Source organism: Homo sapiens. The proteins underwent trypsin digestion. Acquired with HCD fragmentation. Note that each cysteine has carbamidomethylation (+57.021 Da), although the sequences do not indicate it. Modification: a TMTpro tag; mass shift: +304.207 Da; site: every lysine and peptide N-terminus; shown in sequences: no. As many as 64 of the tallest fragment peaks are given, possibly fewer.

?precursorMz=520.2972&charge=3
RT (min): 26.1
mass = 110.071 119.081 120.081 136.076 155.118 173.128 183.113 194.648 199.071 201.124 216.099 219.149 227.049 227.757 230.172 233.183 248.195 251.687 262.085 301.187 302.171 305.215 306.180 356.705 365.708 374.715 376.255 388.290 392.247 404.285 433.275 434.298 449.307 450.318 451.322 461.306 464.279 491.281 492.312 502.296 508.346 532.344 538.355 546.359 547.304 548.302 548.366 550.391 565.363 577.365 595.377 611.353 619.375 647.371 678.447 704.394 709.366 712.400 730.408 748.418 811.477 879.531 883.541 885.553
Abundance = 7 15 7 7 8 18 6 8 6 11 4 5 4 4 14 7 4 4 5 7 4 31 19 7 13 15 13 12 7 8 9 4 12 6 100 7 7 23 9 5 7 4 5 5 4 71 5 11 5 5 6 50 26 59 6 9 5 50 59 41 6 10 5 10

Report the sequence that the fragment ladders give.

The neutral mass is 1557.870 Da for the 3+ precursor at m/z 520.2972.

We read the y series from the C-terminus, starting from water plus a proton (19.018):
y1 451.322: +432.304 = K(+304.21)
y2 611.353: +160.031 = C(+57.02)
y3 712.400: +101.047 = T
y4 811.477: +99.077 = V
From the last y ion to the whole peptide (MH+): 747.40 = a stretch that the mass alone does not identify

b ladder from the N-terminus, baseline proton = 1.007:
b1 376.255: +375.248 = A with the terminal +304.21
b2 491.281: +115.026 = D
b3 548.302: +57.021 = G
b4 647.371: +99.069 = V
b5 748.418: +101.047 = T

The sequence assigned to this spectrum is ADGVTVTCK, and its computed mass is 1557.868 Da.

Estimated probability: 99%
Annotated peaks: 173.128 [int VT-CO]; 183.113 [int VT-H2O]; 201.124 [int VT]; 262.085 [int TC]; 302.171 [int TVT]; 305.215 [cleaved tag]; 306.180 [y2^2+]; 356.705 [y3^2+]; 376.255 [b1]; 434.298 [y1-NH3]; 451.322 [y1]; 491.281 [b2]; 548.302 [b3]; 611.353 [y2]; 619.375 [a4]; 647.371 [b4]; 712.400 [y3]; 730.408 [b5-H2O]; 748.418 [b5]; 811.477 [y4]